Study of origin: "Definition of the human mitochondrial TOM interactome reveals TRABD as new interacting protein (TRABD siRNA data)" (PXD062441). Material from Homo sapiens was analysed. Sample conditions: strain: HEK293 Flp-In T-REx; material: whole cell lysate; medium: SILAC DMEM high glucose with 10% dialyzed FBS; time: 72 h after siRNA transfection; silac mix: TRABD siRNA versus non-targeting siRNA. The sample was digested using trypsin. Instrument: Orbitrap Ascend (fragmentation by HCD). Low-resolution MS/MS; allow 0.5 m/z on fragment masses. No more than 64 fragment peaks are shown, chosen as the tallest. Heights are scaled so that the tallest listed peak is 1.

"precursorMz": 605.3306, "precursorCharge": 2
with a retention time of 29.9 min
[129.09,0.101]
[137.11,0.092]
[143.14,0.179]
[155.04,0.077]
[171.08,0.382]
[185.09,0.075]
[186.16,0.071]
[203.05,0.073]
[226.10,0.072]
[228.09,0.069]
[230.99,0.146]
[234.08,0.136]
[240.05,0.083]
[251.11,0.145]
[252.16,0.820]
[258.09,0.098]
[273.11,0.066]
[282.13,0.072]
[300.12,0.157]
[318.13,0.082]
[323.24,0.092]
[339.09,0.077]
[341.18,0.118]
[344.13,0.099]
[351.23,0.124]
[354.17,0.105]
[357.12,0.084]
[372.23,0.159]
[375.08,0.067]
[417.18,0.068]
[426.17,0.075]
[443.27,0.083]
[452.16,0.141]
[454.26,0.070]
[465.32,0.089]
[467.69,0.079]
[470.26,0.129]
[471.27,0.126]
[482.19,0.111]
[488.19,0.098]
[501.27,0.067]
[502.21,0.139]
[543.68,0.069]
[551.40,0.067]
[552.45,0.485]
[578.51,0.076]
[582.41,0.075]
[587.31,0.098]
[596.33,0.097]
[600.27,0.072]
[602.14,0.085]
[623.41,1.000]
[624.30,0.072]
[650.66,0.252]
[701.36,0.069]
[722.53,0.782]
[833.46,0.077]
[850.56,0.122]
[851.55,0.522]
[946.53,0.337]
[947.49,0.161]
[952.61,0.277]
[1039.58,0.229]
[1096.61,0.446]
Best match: LGSTEVASNVPK(+8.01) - 99%
Intensity explained: 61% | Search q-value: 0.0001 | Organism: Homo sapiens | Observed mass: 1208.647 Da | Order not shown by the fragments: none
Annotation:
  623.41 y6
  252.16 y2
  722.53 y7
  851.55 y8
  552.45 y5
  1096.61 y11
  171.08 b2
  952.61 y9
  1039.58 y10
  143.14 a2
  234.08 y2-H2O
  470.26 b5-H2O
  351.23 y3
  341.18 b4-H2O
  488.19 b5
  587.31 b6
  258.09 b3
  596.33 precursor-H2O^2
  137.11 y1-H2O
  465.32 y4
  240.05 b3-H2O
  833.46 y8-H2O
  155.04 y1
  624.30 y6 M+1